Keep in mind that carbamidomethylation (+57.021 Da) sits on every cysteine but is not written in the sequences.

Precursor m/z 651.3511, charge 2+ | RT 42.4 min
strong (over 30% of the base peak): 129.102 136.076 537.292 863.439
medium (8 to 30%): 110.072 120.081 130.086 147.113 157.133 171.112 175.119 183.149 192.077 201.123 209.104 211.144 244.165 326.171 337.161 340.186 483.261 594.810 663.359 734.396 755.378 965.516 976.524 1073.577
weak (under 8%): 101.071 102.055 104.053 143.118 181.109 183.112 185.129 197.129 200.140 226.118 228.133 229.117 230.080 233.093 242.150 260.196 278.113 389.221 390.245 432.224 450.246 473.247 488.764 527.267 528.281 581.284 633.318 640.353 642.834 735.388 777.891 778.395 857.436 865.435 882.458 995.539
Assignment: LDPLEACISRK - 99%
Modified residues: only the fixed ones
Theoretical neutral mass: 1300.6809 Da
Bonds covered: 8 of 10
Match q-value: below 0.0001
Source protein: Bleomycin hydrolase (100117484, A0A7M7H9Q7)
Residues the ladder does not order: C7-I8, S9-R10
Assignments: {"102.055": "immonium E", "129.102": "y1-H2O", "130.086": "y1-NH3", "147.113": "y1", "201.123": "a2", "229.117": "b2", "326.171": "b3", "340.186": "internal PLE", "390.245": "y3", "432.224": "y7 2+", "488.764": "y8 2+", "537.292": "y9 2+", "594.810": "y10 2+", "642.834": "precursor-NH3 2+", "663.359": "y5", "734.396": "y6", "863.439": "y7", "976.524": "y8", "1073.577": "y9"}

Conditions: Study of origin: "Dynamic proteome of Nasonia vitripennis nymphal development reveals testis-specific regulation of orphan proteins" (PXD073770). Sample organism: Nasonia vitripennis. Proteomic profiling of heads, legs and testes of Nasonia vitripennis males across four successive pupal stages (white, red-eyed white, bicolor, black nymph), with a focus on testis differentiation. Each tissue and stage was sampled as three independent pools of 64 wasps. Digested with trypsin. Instrument | Q Exactive HF.